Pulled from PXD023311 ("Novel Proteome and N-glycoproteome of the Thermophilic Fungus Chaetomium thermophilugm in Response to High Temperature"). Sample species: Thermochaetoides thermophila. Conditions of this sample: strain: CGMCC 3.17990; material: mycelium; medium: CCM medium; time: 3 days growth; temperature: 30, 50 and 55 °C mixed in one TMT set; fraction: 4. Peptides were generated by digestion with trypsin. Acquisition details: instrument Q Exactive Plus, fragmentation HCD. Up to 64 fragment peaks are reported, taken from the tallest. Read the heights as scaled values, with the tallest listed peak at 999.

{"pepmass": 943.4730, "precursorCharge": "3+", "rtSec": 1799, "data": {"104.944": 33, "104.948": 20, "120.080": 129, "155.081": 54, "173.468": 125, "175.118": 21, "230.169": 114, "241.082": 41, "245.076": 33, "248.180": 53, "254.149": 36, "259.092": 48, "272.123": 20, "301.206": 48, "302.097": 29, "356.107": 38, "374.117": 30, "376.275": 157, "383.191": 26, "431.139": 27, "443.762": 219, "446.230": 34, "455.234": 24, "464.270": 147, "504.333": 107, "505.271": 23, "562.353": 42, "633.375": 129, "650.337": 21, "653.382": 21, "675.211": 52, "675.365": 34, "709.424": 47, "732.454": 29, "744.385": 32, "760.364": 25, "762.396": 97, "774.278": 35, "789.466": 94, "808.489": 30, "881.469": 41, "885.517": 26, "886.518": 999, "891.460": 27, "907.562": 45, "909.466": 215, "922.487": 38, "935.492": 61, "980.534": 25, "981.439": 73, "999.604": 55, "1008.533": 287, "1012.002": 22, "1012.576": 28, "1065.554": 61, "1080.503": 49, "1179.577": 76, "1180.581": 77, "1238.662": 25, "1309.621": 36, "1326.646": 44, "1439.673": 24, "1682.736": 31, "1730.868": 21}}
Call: [+229.1629]-AYPNSFVGDEEEDFIPGVEQK[+229.1629] (prob. 0.99)
Modifications: a TMT 6/10/11-plex tag on the N-terminus and a TMT 6/10/11-plex tag on K21
Elemental formula: C122[13C]8H192N26[15N]2O42
Precursor error: +0.5 ppm
Explained intensity: 75%
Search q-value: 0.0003
Source protein: Glycogen [starch] synthase (CTHT_0028430, G0S7Q3)
Taxon: Chaetomium thermophilum
Neutral mass: 2827.397 Da
Order not shown by the fragments: P3-N4, E11-D13, G17-V18
Identified fragments: immonium F (120.080); int(PG) (155.081); whole tag (230.169); int(EE-H2O) (241.082); int(DE) (245.076); int(PGV) (254.149); int(EE) (259.092); int(VGD) (272.123); b1 (301.206); int(GDE) (302.097); int(DEE-H2O) (356.107); int(DEE) (374.117); y1 (376.275); int(PGVE) (383.191); int(GDEE) (431.139); y6(2+) (443.762); b2 (464.270); y2 (504.333); y3 (633.375); b4 (675.365); b5-H2O (744.385); b5 (762.396); y5 (789.466); a6 (881.469); y6 (886.518); b6-H2O (891.460); b6 (909.466); a7 (980.534); y7 (999.604); b7 (1008.533); b8 (1065.554); b9 (1180.581); b10 (1309.621); b13 (1682.736)